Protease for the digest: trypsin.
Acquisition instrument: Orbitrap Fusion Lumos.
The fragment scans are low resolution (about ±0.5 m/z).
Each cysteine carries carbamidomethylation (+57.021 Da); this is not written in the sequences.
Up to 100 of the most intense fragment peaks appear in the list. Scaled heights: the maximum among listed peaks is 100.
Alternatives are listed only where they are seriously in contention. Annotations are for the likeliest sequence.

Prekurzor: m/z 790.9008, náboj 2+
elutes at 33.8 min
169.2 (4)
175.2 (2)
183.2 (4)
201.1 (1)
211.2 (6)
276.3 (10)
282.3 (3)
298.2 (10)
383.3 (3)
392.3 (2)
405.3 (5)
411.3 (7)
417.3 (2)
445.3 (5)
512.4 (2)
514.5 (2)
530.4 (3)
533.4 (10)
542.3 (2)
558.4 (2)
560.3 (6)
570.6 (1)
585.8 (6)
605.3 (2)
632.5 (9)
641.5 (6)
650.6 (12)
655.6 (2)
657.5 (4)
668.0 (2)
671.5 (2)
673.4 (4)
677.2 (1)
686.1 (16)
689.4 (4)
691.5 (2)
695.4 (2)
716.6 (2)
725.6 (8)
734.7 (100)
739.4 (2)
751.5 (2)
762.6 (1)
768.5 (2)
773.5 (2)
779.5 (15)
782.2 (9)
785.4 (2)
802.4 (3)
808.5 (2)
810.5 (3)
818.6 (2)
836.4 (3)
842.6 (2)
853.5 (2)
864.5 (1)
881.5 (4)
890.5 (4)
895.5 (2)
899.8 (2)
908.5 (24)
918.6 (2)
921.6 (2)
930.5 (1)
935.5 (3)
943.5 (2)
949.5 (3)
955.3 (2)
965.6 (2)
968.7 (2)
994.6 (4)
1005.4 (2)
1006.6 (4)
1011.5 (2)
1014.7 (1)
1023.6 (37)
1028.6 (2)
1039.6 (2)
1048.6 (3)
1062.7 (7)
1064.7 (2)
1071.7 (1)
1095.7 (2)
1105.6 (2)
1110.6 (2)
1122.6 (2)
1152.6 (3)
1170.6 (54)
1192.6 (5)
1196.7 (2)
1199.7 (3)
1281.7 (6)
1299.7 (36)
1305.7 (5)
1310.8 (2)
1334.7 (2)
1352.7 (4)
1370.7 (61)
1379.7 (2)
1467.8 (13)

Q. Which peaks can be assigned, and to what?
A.
y1: 175.2
y2: 276.3
y3: 405.3
y4: 533.4
y5: 632.5
y6: 779.5
y7: 908.5
y8: 1023.6
y9: 1170.6
y9++: 585.8
y10: 1299.7
y10++: 650.6
y11: 1370.7
y11++: 686.1
y12: 1467.8
y12++: 734.7
b2: 211.2
b3: 282.3
b4: 411.3
b5: 558.4
b6: 673.4
b7: 802.4
b8: 949.5
b9: 1048.6
b11: 1305.7
y7-H2O: 890.5
y8-NH3: 1006.6
y9-H2O: 1152.6
y10-H2O: 1281.7
y11-H2O: 1352.7
y12-H2O++: 725.6
b7-NH3: 785.4
a2: 183.2
a4: 383.3
a5: 530.4
parent-H2O++: 782.2

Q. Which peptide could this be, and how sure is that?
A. LPAEFDEFVKETR
Assignment confidence: 0.99

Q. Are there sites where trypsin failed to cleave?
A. 1 missed, following K10.

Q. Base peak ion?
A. m/z 734.7 is assigned as y12++, that is, the last 12 residues (PAEFDEFVKETR), charge 2+.

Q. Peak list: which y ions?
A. y1, y2, y3, y4, y5, y6, y7, y8, y9, y10, y11 and y12.